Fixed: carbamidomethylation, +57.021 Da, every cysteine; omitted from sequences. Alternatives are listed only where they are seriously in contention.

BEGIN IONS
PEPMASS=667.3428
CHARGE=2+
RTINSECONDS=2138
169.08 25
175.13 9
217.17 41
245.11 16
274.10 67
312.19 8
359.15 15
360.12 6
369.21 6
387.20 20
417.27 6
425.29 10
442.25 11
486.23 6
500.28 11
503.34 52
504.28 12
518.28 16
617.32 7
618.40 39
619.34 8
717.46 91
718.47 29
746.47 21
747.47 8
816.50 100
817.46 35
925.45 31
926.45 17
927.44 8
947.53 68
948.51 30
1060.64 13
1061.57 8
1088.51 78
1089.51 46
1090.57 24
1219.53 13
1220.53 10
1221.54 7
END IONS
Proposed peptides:
1. TGDLMVVDGLTGR | 99%
Calculated mass: 1332.6708 Da
Mass error: +0.2 ppm
Bond coverage: 7 of 12
Neutral mass: 1332.671 Da
Residues whose order the peaks leave open: T1-D3, G9-G12
Fragment assignments: 175.13 (y1), 503.34 (y5), 618.40 (y6), 717.46 (y7), 816.50 (y8), 947.53 (y9), 1060.64 (y10), 274.10 (b3), 387.20 (b4), 518.28 (b5), 617.32 (b6), 486.23 (y5-NH3), 369.21 (b4-H2O), 500.28 (b5-H2O), 359.15 (a4 or y7²⁺), 504.28 (y5 isotope), 619.34 (y6 isotope), 718.47 (y7 isotope), 817.46 (y8 isotope), 948.51 (y9 isotope), 1061.57 (y10 isotope)

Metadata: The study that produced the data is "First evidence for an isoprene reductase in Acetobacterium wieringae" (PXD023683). An anaerobic enrichment culture dominated by Acetobacterium wieringae (with a minor Comamonas sp.) was grown on H2/bicarbonate with or without isoprene to find proteins involved in isoprene reduction to methylbutene. Label-free comparative metaproteomics of replicate cultures from both conditions was combined with metagenome-assembled genomes. The sample: organism: enrichment culture (Acetobacterium wieringae and Comamonas sp.); material: cells; medium: H2/bicarbonate minimal medium; treatment: isoprene; time: 10 days. Protease: trypsin. For these measurements the instrument was Orbitrap Fusion Lumos and fragmentation was done by HCD. Fragment masses are of low resolution, good to about 0.5 m/z.